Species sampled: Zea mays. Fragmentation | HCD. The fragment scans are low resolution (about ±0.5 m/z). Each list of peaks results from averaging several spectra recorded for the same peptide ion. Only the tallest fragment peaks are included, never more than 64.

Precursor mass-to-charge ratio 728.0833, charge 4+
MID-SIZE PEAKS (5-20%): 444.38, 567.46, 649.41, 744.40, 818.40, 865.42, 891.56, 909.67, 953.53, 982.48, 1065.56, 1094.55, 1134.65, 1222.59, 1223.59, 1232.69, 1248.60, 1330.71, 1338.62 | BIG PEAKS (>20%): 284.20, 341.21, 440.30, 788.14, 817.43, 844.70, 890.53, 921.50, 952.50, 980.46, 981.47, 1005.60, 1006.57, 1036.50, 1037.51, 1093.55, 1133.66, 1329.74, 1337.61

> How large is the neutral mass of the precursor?
Multiplying (m/z − 1.00728) by 4 gives a neutral mass of 2908.304 Da.

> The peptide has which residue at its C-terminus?
Lysine, written K.

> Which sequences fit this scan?
DWDDREYIEDPDQVKPEGYDSIPK, 99%

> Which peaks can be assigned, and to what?
444.38 [y4], 1005.60 [y9], 1133.66 [y10], 567.46 [y10++], 1232.69 [y11], 844.70 [y15++], 817.43 [b6], 980.46 [b7], 1093.55 [b8], 1222.59 [b9], 1337.61 [b10], 890.53 [y8-H2O], 284.20 [b2-H2O], 952.50 [a7], 1065.56 [a8], 818.40 [b6 M+1], 891.56 [y8-H2O M+1], 981.47 [b7 M+1], 1006.57 [y9 M+1], 1134.65 [y10 M+1], 1223.59 [b9 M+1], 1338.62 [b10 M+1]

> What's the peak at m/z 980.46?
At m/z 980.46: b7, corresponding to the first 7 residues (DWDDREY), charge 1+.